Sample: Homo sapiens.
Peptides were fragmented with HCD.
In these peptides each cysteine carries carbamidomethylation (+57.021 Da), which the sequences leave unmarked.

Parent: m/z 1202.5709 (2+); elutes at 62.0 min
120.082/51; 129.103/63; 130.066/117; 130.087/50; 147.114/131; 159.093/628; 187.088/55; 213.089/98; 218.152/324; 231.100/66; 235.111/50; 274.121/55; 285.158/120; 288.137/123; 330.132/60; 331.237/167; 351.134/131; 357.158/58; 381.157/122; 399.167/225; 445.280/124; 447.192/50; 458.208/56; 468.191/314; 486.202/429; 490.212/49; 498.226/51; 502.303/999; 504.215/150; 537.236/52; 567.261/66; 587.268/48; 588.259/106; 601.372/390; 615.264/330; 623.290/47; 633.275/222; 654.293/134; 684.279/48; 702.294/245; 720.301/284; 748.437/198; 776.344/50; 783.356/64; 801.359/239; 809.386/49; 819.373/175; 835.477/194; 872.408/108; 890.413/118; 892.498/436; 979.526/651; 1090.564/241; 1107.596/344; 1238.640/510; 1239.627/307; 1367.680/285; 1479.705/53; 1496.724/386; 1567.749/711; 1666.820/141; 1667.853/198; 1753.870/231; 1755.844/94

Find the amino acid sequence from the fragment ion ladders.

Neutral mass 2403.127 Da (precursor m/z 1202.5709, 2+).

y series, C-terminal residue first, counted from water plus a proton (19.018):
y1 147.114: +128.096 = K
y2 218.152: +71.038 = A
y3 331.237: +113.085 = L/I
y4 445.280: +114.043 = N
y5 502.303: +57.023 = G
y6 601.372: +99.069 = V
y7 748.437: +147.065 = F
y8 835.477: +87.040 = S
y9 892.498: +57.021 = G
y10 979.526: +87.028 = S
y11 1107.596: +128.070 = Q
y12 1238.640: +131.044 = M
y13 1367.680: +129.040 = E
y14 1496.724: +129.044 = E
y15 1567.749: +71.025 = A
y16 1666.820: +99.071 = V
y17 1753.870: +87.050 = S
Difference between MH+ and the last y ion: 650.26 = an unassigned stretch

From a start of one proton (1.007), the b ions read from the N-terminal end:
b2 231.100: +230.093 = a mass that would fit E + T, or M + V
b4 504.215: +273.115 = a mass that would fit C(+57.02) + L/I, or S + W

Between the cleavages of b 504.215 and y 1753.870, by the precursor mass: 147.06 = F

Reading, N- to C-terminus: <230.093><273.115>FSVAEEMQSGSFVGNLAK (unresolved stretches are given as masses). Each L may be isoleucine.

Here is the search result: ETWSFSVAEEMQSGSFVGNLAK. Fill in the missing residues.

230.093: ET, 230.090 by calculation
273.115: WS, 273.111 by calculation
The peptide's calculated mass is 2403.105 Da.

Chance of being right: 99%
Ion assignments:
* 147.114 = y1
* 218.152 = y2
* 331.237 = y3
* 445.280 = y4
* 502.303 = y5
* 601.372 = y6
* 748.437 = y7
* 835.477 = y8
* 892.498 = y9
* 979.526 = y10
* 1107.596 = y11
* 1238.640 = y12
* 1367.680 = y13
* 1496.724 = y14
* 1567.749 = y15
* 1666.820 = y16
* 1753.870 = y17
* 231.100 = b2
* 504.215 = b4
* 129.103 = y1-H2O
* 130.087 = y1-NH3
* 1090.564 = y11-NH3
* 1479.705 = y14-NH3
* 213.089 = b2-H2O
* 399.167 = b3-H2O
* 486.202 = b4-H2O
* 633.275 = b5-H2O
* 720.301 = b6-H2O
* 819.373 = b7-H2O
* 890.413 = b8-H2O
* 235.111 = internal SF
* 274.121 = internal WS
* 285.158 = internal GNL
* 288.137 = internal TW
* 330.132 = internal AEE
* 120.082 = immonium F
* 159.093 = immonium W